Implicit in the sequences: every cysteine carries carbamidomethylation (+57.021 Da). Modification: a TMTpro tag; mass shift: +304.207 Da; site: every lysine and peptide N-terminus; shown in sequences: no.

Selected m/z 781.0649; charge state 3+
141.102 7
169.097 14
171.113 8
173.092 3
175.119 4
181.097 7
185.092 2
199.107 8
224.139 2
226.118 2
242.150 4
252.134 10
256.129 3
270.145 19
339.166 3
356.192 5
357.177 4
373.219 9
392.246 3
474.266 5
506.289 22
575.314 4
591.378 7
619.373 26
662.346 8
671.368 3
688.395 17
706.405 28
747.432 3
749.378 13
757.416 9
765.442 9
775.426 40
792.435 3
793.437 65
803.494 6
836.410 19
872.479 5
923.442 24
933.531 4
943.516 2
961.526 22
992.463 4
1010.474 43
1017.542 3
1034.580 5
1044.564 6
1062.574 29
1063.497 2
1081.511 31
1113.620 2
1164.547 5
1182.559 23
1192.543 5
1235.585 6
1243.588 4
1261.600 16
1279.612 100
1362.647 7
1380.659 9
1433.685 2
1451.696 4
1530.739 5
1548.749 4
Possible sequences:
1. SNISSPATPTASSSSSTTPTR, probability 99%
PTMs: only the fixed ones
Elemental formula: C89[13C]7H162N26[15N]2O39
Explained intensity: 93%
Cleavages seen: 19 of 20
Order not shown by the fragments: P19-T20
Annotation: 141.102 (int(PA-CO)), 169.097 (int(PA)), 171.113 (int(TP-CO)), 173.092 (int(AT)), 175.119 (y_1), 181.097 (int(TP-H2O)), 185.092 (int(SP)), 199.107 (int(TP)), 252.134 (int(PAT-H2O)), 256.129 (int(SPA)), 270.145 (int(PAT)), 356.192 (y_3-NH3), 357.177 (int(SPAT)), 373.219 (y_3), 392.246 (b_1), 474.266 (y_4), 506.289 (b_2), 575.314 (y_5), 591.378 (a_3), 619.373 (b_3), 662.346 (y_6), 688.395 (b_4-H2O), 706.405 (b_4), 749.378 (y_7), 765.442 (a_5), 775.426 (b_5-H2O), 793.437 (b_5), 836.410 (y_8), 872.479 (b_6-H2O), 923.442 (y_9), 933.531 (a_7), 943.516 (b_7-H2O), 961.526 (b_7), 992.463 (y_10-H2O), 1010.474 (y_10), 1034.580 (a_8), 1044.564 (b_8-H2O), 1062.574 (b_8), 1063.497 (y_11-H2O), 1081.511 (y_11), 1164.547 (y_12-H2O), 1182.559 (y_12), 1261.600 (y_13-H2O), 1279.612 (y_13), 1362.647 (y_14-H2O), 1380.659 (y_14), 1433.685 (y_15-H2O), 1451.696 (y_15), 1530.739 (y_16-H2O), 1548.749 (y_16)

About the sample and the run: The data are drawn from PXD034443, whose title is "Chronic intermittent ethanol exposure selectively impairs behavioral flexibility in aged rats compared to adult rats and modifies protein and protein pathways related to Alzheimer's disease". The sample was obtained from Rattus norvegicus. Conditions of this sample: material: hippocampus; time: aged (70 weeks old at start); tmt mix: ethanol gavage and water gavage rats; fraction: 21. Digestion enzyme: trypsin. Acquisition instrument: Q Exactive HF.